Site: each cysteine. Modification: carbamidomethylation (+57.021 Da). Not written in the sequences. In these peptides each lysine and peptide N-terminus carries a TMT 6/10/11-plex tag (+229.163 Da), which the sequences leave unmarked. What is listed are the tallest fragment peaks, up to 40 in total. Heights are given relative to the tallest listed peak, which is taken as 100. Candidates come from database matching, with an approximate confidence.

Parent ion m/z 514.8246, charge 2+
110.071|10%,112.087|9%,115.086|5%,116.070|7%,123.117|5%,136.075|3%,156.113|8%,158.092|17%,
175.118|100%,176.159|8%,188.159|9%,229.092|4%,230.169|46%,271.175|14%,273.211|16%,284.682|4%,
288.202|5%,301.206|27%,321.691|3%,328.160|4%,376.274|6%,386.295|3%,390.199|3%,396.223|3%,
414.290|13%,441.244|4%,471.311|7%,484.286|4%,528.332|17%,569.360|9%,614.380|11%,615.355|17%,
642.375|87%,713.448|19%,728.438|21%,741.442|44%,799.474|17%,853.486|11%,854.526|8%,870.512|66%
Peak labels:
y1: 175.118
y2: 288.202
y6: 615.355
y7: 728.438
b1: 301.206
b2: 414.290
b3: 471.311
b4: 528.332
b5: 642.375
b6: 741.442
b7: 854.526
y1-NH3: 158.092
y2-NH3: 271.175
y4-NH3: 484.286
a1: 273.211
a2: 386.295
a5: 614.380
a6: 713.448
int GGN: 229.092
int GGNV: 328.160
immonium R-NH3: 112.087
intact tag: 230.169
Peptide candidates: {"ALGGNVLR": "99%"}
Modified residues: only the fixed ones | Elemental formula: C42[13C]4H82N13[15N]O12 | Calculated monoisotopic mass: 1027.6341 Da | Mass error: +0.5 ppm | Explained intensity: 73% | Cleavages seen: 7 of 7 | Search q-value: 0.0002 | Organism: Nematostella vectensis | Neutral mass: 1027.635 Da | Residues whose order the peaks leave open: none

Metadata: The material is from Nematostella vectensis. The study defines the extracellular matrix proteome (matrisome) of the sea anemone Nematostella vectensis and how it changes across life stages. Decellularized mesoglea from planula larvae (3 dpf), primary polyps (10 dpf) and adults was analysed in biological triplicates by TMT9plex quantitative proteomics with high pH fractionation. Mesoglea decellularized with N-lauryl-sarcosinate and water washes; proteins solubilized in 1 M DTT at 90 °C, TCA precipitated, SP3 trypsin digestion, TMT10plex labelling pooled as TMT9plex, offline high pH RP fractionation, LC-MS/MS on Q Exactive. Recorded for this sample: material: decellularized mesoglea (extracellular matrix). The protease used was trypsin. Mass spectrometer: Q Exactive.